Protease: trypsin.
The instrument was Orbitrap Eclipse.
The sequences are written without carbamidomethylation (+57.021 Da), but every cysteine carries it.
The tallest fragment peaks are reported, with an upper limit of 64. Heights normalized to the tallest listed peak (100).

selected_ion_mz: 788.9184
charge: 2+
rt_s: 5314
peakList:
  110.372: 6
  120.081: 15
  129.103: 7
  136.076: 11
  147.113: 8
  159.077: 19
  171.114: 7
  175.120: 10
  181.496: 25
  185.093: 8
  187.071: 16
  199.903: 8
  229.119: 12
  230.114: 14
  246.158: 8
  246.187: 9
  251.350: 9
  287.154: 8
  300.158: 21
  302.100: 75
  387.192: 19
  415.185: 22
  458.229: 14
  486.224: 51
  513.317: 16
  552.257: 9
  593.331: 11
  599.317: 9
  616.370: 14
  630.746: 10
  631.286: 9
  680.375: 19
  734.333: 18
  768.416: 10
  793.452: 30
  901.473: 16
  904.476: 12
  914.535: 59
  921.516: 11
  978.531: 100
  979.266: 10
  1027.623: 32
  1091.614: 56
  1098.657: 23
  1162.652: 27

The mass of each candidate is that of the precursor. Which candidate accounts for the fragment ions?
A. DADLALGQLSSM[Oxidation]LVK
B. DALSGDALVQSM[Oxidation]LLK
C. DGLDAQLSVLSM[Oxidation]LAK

(A)
The b and y ion matches total 12 for A, 4 for B and 1 for C.

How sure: 99%
Peak labels: 978.531 y9, 302.100 b3, 914.535 y9-64, 1091.614 y10, 486.224 b5, 1027.623 y10-64, 793.452 y7, 1162.652 y11, 1098.657 y11-64, 415.185 b4, 300.158 internal-ADL, 159.077 a2, 680.375 y6, 387.192 a4, 187.071 b2, 458.229 a5, 616.370 y6-64, 904.476 y8-17, 229.119 internal-DL, 593.331 y5, 921.516 y8, 147.113 y1, 129.103 y1-18, 171.114 internal-LG